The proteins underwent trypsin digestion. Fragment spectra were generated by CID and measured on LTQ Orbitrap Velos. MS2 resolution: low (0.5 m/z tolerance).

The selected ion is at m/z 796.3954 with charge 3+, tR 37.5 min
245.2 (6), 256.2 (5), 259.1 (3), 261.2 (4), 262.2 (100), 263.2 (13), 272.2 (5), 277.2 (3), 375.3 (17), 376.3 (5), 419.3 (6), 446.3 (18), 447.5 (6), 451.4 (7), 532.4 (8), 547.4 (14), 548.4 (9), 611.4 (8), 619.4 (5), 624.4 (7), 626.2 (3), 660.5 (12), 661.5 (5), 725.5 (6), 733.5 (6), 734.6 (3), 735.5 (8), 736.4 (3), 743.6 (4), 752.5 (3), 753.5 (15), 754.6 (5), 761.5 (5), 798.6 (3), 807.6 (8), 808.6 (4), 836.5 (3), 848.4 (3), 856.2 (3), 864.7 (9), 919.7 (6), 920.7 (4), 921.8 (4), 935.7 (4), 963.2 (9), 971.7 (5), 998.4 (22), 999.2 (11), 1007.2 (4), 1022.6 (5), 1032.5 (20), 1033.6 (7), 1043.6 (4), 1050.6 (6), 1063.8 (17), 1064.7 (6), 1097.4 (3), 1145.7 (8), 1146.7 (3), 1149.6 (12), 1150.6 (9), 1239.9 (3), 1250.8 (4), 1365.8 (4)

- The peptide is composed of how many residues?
  19 residues long.

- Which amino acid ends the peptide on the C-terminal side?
  R, that is, arginine.

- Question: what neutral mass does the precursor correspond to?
  Result 2386.164 Da; calc: (m/z − 1.00728) × 3.

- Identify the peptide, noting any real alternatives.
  {"(itraq8)-NLSNDDSVTDSQM(ox)LTAISR": "99%"}

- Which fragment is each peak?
  245.2 = y2-NH3 | 262.2 = y2 | 375.3 = y3 | 376.3 = y3 13C | 419.3 = b1 | 446.3 = y4 | 447.5 = y4 13C | 532.4 = b2 | 547.4 = y5 | 619.4 = b3 | 660.5 = y6 | 661.5 = y6 13C | 733.5 = b4 | 734.6 = b4 13C | 807.6 = y7 | 808.6 = y7 13C | 848.4 = b5 | 864.7 = b13^2 | 935.7 = y8 | 1022.6 = y9 | 1032.5 = b7-H2O | 1033.6 = b7-H2O 13C | 1050.6 = b7 | 1063.8 = b17^2 | 1149.6 = b8 | 1150.6 = b8 13C | 1250.8 = b9 | 1365.8 = b10

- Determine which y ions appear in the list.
  y2, y3, y4, y5, y6, y7, y8 and y9.

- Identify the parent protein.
  ubiquitinyl hydrolase 1 (Usp35, F1M8S4, Rattus norvegicus), residues 251 to 269 (not unique: other genes encoding it, 1).

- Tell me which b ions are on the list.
  b1, b2, b3, b4, b5, b7, b8, b9, b10, b13 and b17.

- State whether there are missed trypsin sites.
  There are none.